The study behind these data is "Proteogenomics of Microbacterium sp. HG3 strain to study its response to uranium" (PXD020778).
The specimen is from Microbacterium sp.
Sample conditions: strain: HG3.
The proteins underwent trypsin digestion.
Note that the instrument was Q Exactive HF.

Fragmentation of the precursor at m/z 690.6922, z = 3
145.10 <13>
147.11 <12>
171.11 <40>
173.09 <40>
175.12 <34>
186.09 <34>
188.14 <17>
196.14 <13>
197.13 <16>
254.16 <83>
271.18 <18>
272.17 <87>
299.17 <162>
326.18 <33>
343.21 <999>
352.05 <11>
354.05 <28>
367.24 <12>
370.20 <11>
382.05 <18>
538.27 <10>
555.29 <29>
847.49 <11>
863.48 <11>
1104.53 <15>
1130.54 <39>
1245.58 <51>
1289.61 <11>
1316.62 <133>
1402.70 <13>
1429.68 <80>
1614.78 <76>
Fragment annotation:
b2: 171.11
GQ internal: 186.09
PR internal: 254.16
a3: 271.18
b3: 299.17
y3-17: 326.18
y3: 343.21
y5-17: 538.27
y5: 555.29
b12: 1289.61
b13: 1402.70
Match: IGQIADFERDGSLLPDPRA 90%
Modified residues: none
Calculated mass: 2069.0542 Da
Mass error: +0.3 ppm
Share of listed intensity explained: 66%
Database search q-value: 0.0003
Protein match: Ribose-5-phosphate isomerase (NMQ05_09360, A0ACD4B1J0)
Order not fixed by the main ion series: I1-G2, I4-S12, P15-D16, P17-A19